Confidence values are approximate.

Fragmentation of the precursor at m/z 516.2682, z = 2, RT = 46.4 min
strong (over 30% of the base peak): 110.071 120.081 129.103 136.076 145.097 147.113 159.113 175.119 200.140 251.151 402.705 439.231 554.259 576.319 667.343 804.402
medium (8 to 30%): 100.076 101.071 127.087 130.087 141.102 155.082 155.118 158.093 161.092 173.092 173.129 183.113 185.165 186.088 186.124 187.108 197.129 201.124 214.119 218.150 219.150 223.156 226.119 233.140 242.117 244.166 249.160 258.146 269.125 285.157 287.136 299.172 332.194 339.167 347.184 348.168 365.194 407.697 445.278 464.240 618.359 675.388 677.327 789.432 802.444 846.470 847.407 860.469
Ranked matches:
- NIHLDTYR, confident
PTMs: none
Elemental formula: C45H70N14O14
Mass error: +2.2 ppm
Share of listed intensity explained: 49%
Backbone bonds with an ion: 5 of 7
Protein: ABC transporter, ATP-binding protein (lmrA, D5RAK7)
Protein positions: 409-416
Precursor neutral mass: 1030.522 Da
Order taken from the database: N1-I2, T6-Y7
Annotated peaks:
immonium H: 110.071
immonium Y: 136.076
y1-NH3: 158.093
y1: 175.119
a2: 200.140
internal IH-CO: 223.156
internal IH: 251.151
b6-NH3 2+: 339.167
b3-H2O: 347.184
b3-NH3: 348.168
b3: 365.194
y6 2+: 402.705
y3: 439.231
y4: 554.259
y5: 667.343
b6-NH3: 677.327
y6: 804.402

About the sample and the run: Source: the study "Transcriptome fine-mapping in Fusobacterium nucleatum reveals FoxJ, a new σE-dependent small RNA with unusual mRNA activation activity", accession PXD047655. Sample from Fusobacterium nucleatum subsp. nucleatum ATCC 23726. Proteins were subjected to digestion with trypsin. These are HCD spectra acquired on Orbitrap Fusion.